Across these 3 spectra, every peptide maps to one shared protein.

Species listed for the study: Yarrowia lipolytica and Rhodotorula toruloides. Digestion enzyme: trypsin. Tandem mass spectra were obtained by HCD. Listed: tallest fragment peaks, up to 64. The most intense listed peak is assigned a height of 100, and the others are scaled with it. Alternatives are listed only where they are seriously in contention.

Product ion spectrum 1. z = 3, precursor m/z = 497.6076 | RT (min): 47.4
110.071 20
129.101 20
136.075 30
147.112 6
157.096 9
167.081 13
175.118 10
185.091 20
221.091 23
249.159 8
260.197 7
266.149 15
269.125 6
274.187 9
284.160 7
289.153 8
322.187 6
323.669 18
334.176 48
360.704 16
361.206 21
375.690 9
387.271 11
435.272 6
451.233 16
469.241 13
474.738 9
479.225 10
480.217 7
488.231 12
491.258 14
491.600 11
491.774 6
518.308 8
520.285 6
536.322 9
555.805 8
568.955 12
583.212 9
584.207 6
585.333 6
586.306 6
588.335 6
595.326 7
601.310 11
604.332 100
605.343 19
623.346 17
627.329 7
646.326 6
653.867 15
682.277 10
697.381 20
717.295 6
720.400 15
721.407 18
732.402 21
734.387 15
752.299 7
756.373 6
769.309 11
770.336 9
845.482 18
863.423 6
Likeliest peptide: PSVPAGHLFSTHLK
Certainty: 99%
Interpreted peaks: {"147.11": "y1", "260.20": "y2", "585.33": "y5", "732.40": "y6", "845.48": "y7", "491.77": "y8++", "520.29": "y9++", "555.81": "y10++", "604.33": "y11++", "653.87": "y12++", "697.38": "y13++", "185.09": "b2", "284.16": "b3", "646.33": "b7", "323.67": "b7++", "129.10": "y1-H2O", "595.33": "y11-H2O++", "167.08": "b2-H2O", "266.15": "b3-H2O", "491.26": "b6-H2O", "157.10": "a2", "491.60": "p-H2O+++", "110.07": "immonium H"}

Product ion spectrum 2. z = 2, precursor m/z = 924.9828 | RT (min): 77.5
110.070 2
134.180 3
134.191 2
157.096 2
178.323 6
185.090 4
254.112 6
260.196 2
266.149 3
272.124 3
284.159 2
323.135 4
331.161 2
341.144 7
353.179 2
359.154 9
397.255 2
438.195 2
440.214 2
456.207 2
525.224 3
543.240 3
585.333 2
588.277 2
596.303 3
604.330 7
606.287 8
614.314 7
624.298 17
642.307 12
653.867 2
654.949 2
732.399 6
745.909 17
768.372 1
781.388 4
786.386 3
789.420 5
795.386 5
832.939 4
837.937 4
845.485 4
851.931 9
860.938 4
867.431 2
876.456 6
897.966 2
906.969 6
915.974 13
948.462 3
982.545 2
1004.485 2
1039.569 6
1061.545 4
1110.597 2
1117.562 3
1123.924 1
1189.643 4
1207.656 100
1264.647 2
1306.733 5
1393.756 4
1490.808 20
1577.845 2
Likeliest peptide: PSSSPSVPAGHLFSTHLK
Certainty: 99%
Interpreted peaks: {"260.20": "y2", "397.26": "y3", "585.33": "y5", "732.40": "y6", "845.49": "y7", "982.55": "y8", "1039.57": "y9", "1110.60": "y10", "1207.66": "y11", "604.33": "y11++", "1306.73": "y12", "653.87": "y12++", "1393.76": "y13", "1490.81": "y14", "745.91": "y14++", "1577.85": "y15", "789.42": "y15++", "832.94": "y16++", "876.46": "y17++", "185.09": "b2", "272.12": "b3", "359.15": "b4", "456.21": "b5", "543.24": "b6", "642.31": "b7", "1004.49": "b11", "1117.56": "b12", "1264.65": "b13", "795.39": "b16++", "851.93": "b17++", "1189.64": "y11-H2O", "254.11": "b3-H2O", "341.14": "b4-H2O", "438.20": "b5-H2O", "525.22": "b6-H2O", "624.30": "b7-H2O", "786.39": "b16-H2O++", "157.10": "a2", "331.16": "a4", "614.31": "a7", "915.97": "p-H2O++", "266.15": "internal-PSV-H2O", "284.16": "internal-PSV", "110.07": "immonium H"}

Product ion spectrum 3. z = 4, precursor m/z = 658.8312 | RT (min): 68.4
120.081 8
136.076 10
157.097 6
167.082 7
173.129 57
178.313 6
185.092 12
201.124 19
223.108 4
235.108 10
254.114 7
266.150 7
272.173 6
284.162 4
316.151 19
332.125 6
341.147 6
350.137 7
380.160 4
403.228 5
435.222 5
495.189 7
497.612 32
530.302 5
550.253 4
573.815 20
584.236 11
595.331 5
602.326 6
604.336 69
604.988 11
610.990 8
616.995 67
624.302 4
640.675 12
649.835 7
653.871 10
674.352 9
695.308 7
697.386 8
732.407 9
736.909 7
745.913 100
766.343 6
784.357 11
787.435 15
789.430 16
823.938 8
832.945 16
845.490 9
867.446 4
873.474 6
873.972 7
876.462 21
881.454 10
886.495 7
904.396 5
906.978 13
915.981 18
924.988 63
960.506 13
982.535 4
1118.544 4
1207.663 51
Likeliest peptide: SLDFSYAPSSSPSVPAGHLFSTHLK
Certainty: 99%
Interpreted peaks: {"732.41": "y6", "845.49": "y7", "1207.66": "y11", "604.34": "y11++", "403.23": "y11+++", "653.87": "y12++", "697.39": "y13++", "745.91": "y14++", "497.61": "y14+++", "789.43": "y15++", "832.95": "y16++", "876.46": "y17++", "924.99": "y18++", "617.00": "y18+++", "960.51": "y19++", "640.68": "y19+++", "201.12": "b2", "316.15": "b3", "550.25": "b5", "784.36": "b7", "1118.54": "b22++", "595.33": "y11-H2O++", "736.91": "y14-H2O++", "823.94": "y16-H2O++", "915.98": "y18-H2O++", "695.31": "b6-H2O", "766.34": "b7-H2O", "173.13": "a2", "157.10": "internal-PS-CO", "167.08": "internal-PS-H2O", "185.09": "internal-PS", "235.11": "internal-FS", "266.15": "internal-PSV-H2O", "284.16": "internal-PSV", "332.13": "internal-DFS-H2O", "350.14": "internal-DFS", "120.08": "immonium F", "136.08": "immonium Y"}

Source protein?
BY PROTMAP: gi|472582732|gb|EMS20403.1| protein of heat shock protein Hsp70 family [Rhodosporidium toruloides NP11] gi|647401986|emb|CDR48293.1| RHTO0S17e00562g1_1 [Rhodosporidium toruloides] (FGENESH: predicted gene_13.127, A0A0K3CT81, Rhodotorula toruloides).

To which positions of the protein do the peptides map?
SLDFSYAPSSSPSVPAGHLFSTHLK (496-520), PSSSPSVPAGHLFSTHLK (503-520), PSVPAGHLFSTHLK (507-520).

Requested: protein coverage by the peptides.
In residues: 25 of 891, or 3%.